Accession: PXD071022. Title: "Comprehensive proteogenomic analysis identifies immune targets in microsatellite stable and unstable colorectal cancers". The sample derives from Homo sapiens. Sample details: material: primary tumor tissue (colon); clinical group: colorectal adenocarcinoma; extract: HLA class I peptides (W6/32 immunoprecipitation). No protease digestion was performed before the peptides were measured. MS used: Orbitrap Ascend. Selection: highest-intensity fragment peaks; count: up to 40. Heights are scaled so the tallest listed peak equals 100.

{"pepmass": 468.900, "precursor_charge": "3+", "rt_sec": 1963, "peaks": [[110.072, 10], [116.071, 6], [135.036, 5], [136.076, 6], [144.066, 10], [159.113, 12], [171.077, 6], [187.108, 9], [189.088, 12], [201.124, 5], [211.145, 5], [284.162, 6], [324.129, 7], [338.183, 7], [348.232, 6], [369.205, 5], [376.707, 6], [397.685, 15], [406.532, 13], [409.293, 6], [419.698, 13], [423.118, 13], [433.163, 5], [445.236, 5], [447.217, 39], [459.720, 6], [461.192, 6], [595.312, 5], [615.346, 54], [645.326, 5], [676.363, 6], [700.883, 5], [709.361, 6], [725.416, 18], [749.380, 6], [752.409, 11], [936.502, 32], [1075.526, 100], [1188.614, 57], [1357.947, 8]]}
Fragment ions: immonium H at 110.072, a2 at 189.088, int. GEH at 324.129, y6(2+) at 376.707, y7(2+) at 445.236, int. GEHH at 461.192, y5 at 615.346, y11(2+) at 645.326, y6 at 752.409, y9 at 1075.526, y10 at 1188.614
Hits:
1. DTIGEHHPTREL: 0.99
Molecular formula: C59H93N19O21; Species: Homo sapiens; Measured neutral mass: 1403.678 Da; Residues whose order the peaks leave open: G4-E5, P8-L12